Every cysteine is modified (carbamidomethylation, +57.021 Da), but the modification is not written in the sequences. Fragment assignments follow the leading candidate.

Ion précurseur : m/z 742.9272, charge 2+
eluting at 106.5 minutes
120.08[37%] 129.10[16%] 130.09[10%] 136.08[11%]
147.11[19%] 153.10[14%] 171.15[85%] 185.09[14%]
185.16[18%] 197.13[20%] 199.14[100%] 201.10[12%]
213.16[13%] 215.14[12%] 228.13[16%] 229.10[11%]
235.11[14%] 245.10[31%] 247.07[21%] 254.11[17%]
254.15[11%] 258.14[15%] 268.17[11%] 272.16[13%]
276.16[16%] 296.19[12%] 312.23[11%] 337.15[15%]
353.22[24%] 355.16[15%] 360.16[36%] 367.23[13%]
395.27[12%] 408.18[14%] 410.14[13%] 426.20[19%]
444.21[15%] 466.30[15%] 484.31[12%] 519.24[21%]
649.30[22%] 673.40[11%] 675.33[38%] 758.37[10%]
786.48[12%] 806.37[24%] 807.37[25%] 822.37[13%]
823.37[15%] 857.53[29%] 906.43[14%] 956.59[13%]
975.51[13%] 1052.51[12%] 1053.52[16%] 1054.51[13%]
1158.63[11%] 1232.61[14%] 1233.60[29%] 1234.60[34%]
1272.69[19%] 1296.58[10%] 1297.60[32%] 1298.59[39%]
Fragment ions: 185.16 = a(2)+ | 213.16 = b(2)+ | 673.40 = y(6)+ | 786.48 = y(7)+ | 857.53 = y(8)+ | 956.59 = y(9)+ | 1158.63 = y(11)+ | 1272.69 = y(12)+
Best match: VLNSDVAINALLSR
Estimated confidence: 90%
Next best: none
PTMs: none; Calculated monoisotopic mass: 1483.8358 Da

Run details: Protease used: trypsin. Peptides were fragmented with HCD.